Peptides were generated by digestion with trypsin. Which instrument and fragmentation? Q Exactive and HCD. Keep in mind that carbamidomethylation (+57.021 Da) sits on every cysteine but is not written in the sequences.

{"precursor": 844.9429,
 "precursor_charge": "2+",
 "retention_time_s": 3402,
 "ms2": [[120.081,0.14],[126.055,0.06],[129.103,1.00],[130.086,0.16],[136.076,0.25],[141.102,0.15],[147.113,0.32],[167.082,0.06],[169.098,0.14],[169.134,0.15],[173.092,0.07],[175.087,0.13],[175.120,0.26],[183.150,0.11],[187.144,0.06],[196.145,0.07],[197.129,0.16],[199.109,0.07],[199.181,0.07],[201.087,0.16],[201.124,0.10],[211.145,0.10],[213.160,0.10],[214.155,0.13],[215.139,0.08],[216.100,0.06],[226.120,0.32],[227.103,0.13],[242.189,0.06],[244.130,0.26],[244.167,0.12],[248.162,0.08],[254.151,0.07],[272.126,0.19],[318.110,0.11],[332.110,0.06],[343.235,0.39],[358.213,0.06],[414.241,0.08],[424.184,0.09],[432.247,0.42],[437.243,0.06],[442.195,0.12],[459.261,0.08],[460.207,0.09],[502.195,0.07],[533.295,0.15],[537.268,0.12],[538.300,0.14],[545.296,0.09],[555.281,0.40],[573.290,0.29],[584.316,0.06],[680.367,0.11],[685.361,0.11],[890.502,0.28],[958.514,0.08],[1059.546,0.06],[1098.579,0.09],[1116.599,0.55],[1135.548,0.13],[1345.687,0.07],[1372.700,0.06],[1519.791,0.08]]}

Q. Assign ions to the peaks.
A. y1-H2O 129.10, y10 1116.60, y4 432.25, b5-H2O 555.28, y1 147.11, b5 573.29, y8 890.50, y1-NH3 130.09, y5 533.30, Imm-F 120.08, b4-H2O 442.20, internal PEPIFT 685.36, y6 680.37, a5 545.30, b4 460.21, y10-H2O 1098.58, y4-H2O 414.24, y2 248.16, internal PIFT 459.26, b3 332.11, y8-NH3++ 437.24, internal PIF 358.21

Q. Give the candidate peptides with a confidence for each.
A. ESDKLPEPIFTPSTK (0.99)

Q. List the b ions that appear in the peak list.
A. b3, b4 and b5.

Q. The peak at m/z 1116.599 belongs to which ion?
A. At m/z 1116.599: y10, corresponding to the last 10 residues (PEPIFTPSTK), charge 1+.

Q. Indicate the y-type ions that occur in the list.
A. y1, y2, y4, y5, y6, y8 and y10.